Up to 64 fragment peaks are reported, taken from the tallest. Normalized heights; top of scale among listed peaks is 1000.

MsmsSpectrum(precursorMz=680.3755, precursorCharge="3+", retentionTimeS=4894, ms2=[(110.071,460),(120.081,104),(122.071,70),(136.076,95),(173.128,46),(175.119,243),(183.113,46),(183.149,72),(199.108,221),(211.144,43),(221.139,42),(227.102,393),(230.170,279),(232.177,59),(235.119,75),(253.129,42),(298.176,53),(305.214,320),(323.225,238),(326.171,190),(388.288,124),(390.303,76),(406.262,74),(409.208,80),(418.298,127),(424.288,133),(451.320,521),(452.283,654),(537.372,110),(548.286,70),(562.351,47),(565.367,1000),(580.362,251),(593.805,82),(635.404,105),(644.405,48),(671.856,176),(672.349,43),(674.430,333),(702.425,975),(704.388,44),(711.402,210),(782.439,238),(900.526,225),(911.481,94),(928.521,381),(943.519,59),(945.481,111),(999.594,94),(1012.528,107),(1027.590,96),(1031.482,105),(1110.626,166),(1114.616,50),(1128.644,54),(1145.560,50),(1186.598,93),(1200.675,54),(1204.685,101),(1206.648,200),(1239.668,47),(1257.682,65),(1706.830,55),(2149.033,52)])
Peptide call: [+304.2071]-FLHPEVTEAMEK[+304.2071], 0.99
Chemical formula: C80[13C]14H149N17[15N]4O26S
Bond coverage: 10 of 11
Precursor neutral mass: 2038.105 Da
Residues the ladder does not order: P4-E5
Peak assignments:
- H immonium, 110.071
- F immonium, 120.081
- internal-PE-CO, 199.108
- internal-PE, 227.102
- internal-HP, 235.119
- cleaved tag, 305.214
- internal-PEV, 326.171
- a1, 424.288
- y1, 451.320
- b1, 452.283
- a2, 537.372
- y2-H2O, 562.351
- b2, 565.367
- y2, 580.362
- a3, 674.430
- b3, 702.425
- y3, 711.402
- y4, 782.439
- a5, 900.526
- y5, 911.481
- b5, 928.521
- a6, 999.594
- y6, 1012.528
- b6, 1027.590
- b7-H2O, 1110.626
- b7, 1128.644
- b8-H2O, 1239.668
- b8, 1257.682

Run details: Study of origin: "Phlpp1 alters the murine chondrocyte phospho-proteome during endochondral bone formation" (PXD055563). Origin (species): Mus musculus. Sample details: material: chondrocytes; extract: total protein (unenriched); fraction: 06. Protein cleavage by trypsin. Instrument: Orbitrap Fusion Lumos.